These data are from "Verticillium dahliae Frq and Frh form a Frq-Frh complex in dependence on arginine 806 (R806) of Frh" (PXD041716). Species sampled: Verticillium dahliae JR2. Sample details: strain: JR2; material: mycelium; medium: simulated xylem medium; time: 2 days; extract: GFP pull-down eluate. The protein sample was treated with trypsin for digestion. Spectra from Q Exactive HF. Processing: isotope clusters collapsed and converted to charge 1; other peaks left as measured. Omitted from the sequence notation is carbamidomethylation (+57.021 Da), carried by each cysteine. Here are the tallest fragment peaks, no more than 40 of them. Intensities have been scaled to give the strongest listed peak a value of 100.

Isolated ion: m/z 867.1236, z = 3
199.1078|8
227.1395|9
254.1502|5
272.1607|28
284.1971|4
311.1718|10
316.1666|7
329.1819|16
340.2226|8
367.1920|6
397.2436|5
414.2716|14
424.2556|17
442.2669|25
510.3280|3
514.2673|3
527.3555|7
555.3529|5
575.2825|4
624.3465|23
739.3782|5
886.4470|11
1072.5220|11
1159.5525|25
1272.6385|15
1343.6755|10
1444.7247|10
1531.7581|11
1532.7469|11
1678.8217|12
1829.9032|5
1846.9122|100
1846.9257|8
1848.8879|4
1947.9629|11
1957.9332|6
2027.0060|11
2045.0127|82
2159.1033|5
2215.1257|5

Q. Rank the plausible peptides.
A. SALLGIPTPAFSTALSWFDGYRTK
Estimated confidence: 0.99
Other candidates: n/a

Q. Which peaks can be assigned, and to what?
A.
mz,ion
624.35,y5
739.38,y6
886.45,y7
1072.52,y8
1159.55,y9
1272.64,y10
1343.68,y11
1444.72,y12
1531.76,y13
1678.82,y14
1846.91,y16
1947.96,y17
2045.01,y18
2215.13,y20
272.16,b3
442.27,b5
555.35,b6
1829.90,y16-NH3
2027.01,y18-H2O
254.15,b3-H2O
424.26,b5-H2O
414.27,a5
527.36,a6
199.11,int PT
284.20,int LLG
316.17,int PAF
514.27,int PTPAF
575.28,int PAFSTA

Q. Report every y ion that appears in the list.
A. y5, y6, y7, y8, y9, y10, y11, y12, y13, y14, y16, y17, y18 and y20.

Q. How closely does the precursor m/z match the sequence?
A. Error +0.3 ppm vs. calculated m/z 867.1234.

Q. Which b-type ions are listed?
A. b3, b5 and b6.

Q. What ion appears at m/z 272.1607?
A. m/z 272.1607 is assigned as b3, that is, the first 3 residues (SAL), charge 1+.